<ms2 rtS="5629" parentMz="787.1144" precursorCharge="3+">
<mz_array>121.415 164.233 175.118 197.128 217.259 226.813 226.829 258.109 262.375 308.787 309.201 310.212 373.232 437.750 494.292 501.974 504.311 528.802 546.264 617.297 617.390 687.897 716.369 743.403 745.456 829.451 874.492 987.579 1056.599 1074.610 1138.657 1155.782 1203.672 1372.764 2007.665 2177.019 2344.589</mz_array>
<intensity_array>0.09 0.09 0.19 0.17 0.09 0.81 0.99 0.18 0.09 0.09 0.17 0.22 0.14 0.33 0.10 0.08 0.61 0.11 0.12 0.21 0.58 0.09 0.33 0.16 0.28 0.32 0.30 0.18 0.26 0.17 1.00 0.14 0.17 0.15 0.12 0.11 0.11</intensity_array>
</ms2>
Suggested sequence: [+304.2071]-GAALQELSFPVLIVAAANDR (confidence 99%)
Modifications: a TMTpro tag on the N-terminus
Precursor mass error: -0.8 ppm
Matched intensity: 58%
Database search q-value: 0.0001
Precursor neutral mass: 2358.321 Da
Order taken from the database: G1-A3, P10-L12, A16-D19
What each peak is: y11+ = 1138.66 | b3+ = 504.31 | b4+ = 617.39 | y7+ = 716.37 | y8+ = 829.45 | b6+ = 874.49 | b5+ = 745.46 | b8-H2O+ = 1056.60 | PVL internal = 310.21 | y6+ = 617.30 | y1+ = 175.12 | QE internal = 258.11 | b7+ = 987.58 | b8+ = 1074.61 | PV internal = 197.13 | b9-H2O+ = 1203.67 | y13+ = 1372.76 | y5+ = 546.26

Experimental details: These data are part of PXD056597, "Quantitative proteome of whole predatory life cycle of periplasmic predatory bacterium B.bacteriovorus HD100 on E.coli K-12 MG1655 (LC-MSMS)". Species of origin: Bdellovibrio bacteriovorus HD100. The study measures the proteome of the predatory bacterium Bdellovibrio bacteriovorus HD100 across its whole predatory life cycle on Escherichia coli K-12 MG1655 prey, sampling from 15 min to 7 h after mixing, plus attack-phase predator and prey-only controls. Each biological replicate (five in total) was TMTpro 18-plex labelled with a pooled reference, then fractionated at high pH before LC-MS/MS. Sample details: strain: HD100 and K-12 MG1655; material: cell pellet; genotype: wild type; medium: Ca/HEPES buffer. Peptides were produced with trypsin as the protease. The measurements were made on Orbitrap Fusion Lumos.